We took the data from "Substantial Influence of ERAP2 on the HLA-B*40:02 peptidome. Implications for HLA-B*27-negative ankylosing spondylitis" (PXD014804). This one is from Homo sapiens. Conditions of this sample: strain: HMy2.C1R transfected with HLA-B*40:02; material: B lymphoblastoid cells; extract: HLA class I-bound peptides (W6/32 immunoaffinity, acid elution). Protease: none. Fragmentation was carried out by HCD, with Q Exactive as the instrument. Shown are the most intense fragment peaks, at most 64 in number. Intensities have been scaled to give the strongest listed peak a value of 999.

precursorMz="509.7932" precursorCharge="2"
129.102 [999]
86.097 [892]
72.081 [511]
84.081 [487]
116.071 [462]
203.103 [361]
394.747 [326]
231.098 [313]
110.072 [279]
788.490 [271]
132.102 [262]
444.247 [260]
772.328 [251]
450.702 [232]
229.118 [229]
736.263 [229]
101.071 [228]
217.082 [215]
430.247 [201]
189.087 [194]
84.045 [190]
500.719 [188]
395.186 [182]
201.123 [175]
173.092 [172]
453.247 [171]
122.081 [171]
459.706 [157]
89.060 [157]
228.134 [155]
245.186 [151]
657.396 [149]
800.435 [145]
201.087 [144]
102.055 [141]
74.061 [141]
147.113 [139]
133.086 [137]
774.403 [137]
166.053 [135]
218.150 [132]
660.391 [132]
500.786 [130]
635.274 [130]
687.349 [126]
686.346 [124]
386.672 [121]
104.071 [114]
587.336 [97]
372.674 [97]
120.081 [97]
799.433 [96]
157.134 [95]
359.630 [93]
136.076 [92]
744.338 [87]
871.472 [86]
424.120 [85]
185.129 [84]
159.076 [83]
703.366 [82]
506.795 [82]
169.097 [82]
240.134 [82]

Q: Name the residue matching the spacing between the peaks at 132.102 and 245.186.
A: The gap comes to 113.084. The residue that fits is leucine or isoleucine (L/I), residue mass 113.084.

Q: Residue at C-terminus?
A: L/I, leucine or isoleucine.

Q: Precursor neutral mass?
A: Applying (m/z − 1.00728) × 2 yields 1017.572 Da.

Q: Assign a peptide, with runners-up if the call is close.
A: TEKESKALL
ID confidence: very high

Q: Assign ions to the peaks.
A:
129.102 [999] ?
86.097 [892] immonium L/I
72.081 [511] ?
84.081 [487] immonium K-17
116.071 [462] ?
203.103 [361] a2
394.747 [326] y7^2
231.098 [313] b2
110.072 [279] ?
788.490 [271] y7
132.102 [262] y1
444.247 [260] b8^2
772.328 [251] ?
450.702 [232] ?
229.118 [229] ?
736.263 [229] ?
101.071 [228] ?
217.082 [215] ?
430.247 [201] ?
189.087 [194] ?
84.045 [190] immonium E-18
500.719 [188] ?
395.186 [182] ?
201.123 [175] ?
173.092 [172] ?
453.247 [171] ?
122.081 [171] ?
459.706 [157] ?
89.060 [157] ?
228.134 [155] ?
245.186 [151] y2
657.396 [149] ?
800.435 [145] ?
201.087 [144] ?
102.055 [141] immonium E
74.061 [141] a1
147.113 [139] ?
133.086 [137] ?
774.403 [137] b7
166.053 [135] ?
218.150 [132] ?
660.391 [132] y6
500.786 [130] precursor-18^2
635.274 [130] ?
687.349 [126] ?
686.346 [124] b6-17
386.672 [121] ?
104.071 [114] ?
587.336 [97] ?
372.674 [97] ?
120.081 [97] ?
799.433 [96] ?
157.134 [95] ?
359.630 [93] ?
136.076 [92] ?
744.338 [87] ?
871.472 [86] ?
424.120 [85] ?
185.129 [84] ?
159.076 [83] ?
703.366 [82] b6
506.795 [82] ?
169.097 [82] ?
240.134 [82] ?

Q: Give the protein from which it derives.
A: Centromere protein F (CENPF, P49454), residues 591 to 599.

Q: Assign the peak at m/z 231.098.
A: Peak at m/z 231.098, assigned b2: the first 2 residues (TE), charge 1+.